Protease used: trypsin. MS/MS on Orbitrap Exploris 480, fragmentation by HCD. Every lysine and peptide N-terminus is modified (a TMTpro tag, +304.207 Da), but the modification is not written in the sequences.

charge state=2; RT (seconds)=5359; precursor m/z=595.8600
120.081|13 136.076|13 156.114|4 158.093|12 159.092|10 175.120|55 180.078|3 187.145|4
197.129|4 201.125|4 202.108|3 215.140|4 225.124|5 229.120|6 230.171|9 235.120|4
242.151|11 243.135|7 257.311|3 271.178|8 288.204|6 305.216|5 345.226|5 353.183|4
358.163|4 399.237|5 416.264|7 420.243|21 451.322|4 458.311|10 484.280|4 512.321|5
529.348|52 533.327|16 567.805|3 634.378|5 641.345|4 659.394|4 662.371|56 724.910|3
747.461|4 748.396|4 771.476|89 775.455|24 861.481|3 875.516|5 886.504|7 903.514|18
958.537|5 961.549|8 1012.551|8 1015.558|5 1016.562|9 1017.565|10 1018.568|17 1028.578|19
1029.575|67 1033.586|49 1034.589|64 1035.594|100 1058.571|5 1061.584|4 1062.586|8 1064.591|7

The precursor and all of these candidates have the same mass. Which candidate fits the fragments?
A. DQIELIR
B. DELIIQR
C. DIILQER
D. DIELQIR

Final answer: D, DIELQIR.

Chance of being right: 99%
Interpreted peaks:
* 158.093 = y1-NH3
* 175.120 = y1
* 271.178 = y2-NH3
* 288.204 = y2
* 305.216 = cleaved tag
* 399.237 = y3-NH3
* 416.264 = y3
* 420.243 = b1
* 484.280 = int. IELQ
* 512.321 = y4-NH3
* 529.348 = y4
* 533.327 = b2
* 634.378 = a3
* 662.371 = b3
* 747.461 = a4
* 771.476 = y6
* 775.455 = b4
* 875.516 = a5
* 903.514 = b5